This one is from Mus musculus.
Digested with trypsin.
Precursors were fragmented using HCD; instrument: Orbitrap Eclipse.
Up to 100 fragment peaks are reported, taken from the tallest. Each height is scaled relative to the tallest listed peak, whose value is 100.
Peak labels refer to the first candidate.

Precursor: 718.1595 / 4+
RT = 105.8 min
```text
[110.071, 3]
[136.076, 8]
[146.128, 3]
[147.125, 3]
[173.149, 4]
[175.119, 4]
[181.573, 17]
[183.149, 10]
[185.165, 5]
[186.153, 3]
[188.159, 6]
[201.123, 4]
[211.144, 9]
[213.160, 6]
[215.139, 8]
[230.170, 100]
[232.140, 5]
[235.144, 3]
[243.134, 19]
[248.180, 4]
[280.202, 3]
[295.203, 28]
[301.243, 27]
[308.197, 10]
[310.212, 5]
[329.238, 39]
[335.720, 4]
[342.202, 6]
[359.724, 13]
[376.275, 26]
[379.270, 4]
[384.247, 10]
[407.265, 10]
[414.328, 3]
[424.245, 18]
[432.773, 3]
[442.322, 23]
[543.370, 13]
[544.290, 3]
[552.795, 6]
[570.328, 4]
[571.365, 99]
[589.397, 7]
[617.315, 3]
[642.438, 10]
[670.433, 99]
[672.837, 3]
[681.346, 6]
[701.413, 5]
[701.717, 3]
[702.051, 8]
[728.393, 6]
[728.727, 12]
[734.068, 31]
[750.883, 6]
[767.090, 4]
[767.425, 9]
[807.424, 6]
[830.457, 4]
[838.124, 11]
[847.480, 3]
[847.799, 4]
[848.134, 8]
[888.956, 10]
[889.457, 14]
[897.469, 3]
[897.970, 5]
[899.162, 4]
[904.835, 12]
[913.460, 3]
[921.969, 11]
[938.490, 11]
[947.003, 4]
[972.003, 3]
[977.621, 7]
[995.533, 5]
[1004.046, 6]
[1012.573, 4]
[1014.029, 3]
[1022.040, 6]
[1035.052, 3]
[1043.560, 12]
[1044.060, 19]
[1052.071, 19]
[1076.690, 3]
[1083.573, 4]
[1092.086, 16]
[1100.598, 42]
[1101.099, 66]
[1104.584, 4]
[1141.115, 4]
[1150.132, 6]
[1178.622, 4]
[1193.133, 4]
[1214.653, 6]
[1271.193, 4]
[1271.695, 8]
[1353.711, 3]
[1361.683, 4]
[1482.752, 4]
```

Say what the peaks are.
376.28: y_1 +K[TMT6plex]
589.40: y_3 +GR
295.20: y_3^2
359.72: y_4^2 +E
847.48: y_5 +E
424.25: y_5^2
1104.58: y_7 +QE
552.80: y_7^2
617.32: y_8^2 +E
1361.68: y_9 +Q
681.35: y_9^2
544.29: y_11^3 +LR
897.47: y_12^2 +Y
947.00: y_13^2 +V
1052.07: y_15^2 +PI
701.72: y_15^3
1100.60: y_16^2 +P
734.07: y_16^3
1150.13: y_17^2 +V
767.09: y_17^3
1214.65: y_18^2 +E
1271.19: y_19^2 +L
847.80: y_19^3
329.24: b_1 +[TMT6plex]-V
442.32: b_2 +L
571.37: b_3 +E
670.43: b_4 +V
977.62: b_7 +PPI
1076.69: b_8 +V
1141.12: b_17^2
701.41: y_4-NH3
830.46: y_5-NH3
672.84: y_9-NH3^2
750.88: y_10-NH3^2
807.42: y_11-NH3^2
888.96: y_12-NH3^2
938.49: y_13-NH3^2
1043.56: y_15-NH3^2
1092.09: y_16-NH3^2
301.24: a_1
414.33: a_2
543.37: a_3
642.44: a_4
183.15: internal PI-CO
185.17: internal IV-CO
211.14: internal PI
213.16: internal IV
215.14: internal LE-CO
243.13: internal LE
308.20: internal PPI
310.21: internal PIV
342.20: internal LEV
407.27: internal VPPI
570.33: internal PPIVY
136.08: imm. Y
230.17: tag ion
767.43: y_17^3+i
848.13: y_19^3+i
889.46: y_12-NH3^2+i
897.97: y_12^2+i
1044.06: y_15-NH3^2+i
1101.10: y_16^2+i
1271.70: y_19^2+i

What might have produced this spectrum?
[TMT6plex]-VLEVPPIVYLRQEQEEEGRK[TMT6plex], very high, 99%

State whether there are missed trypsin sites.
Missed sites: 2, after R11 and R19.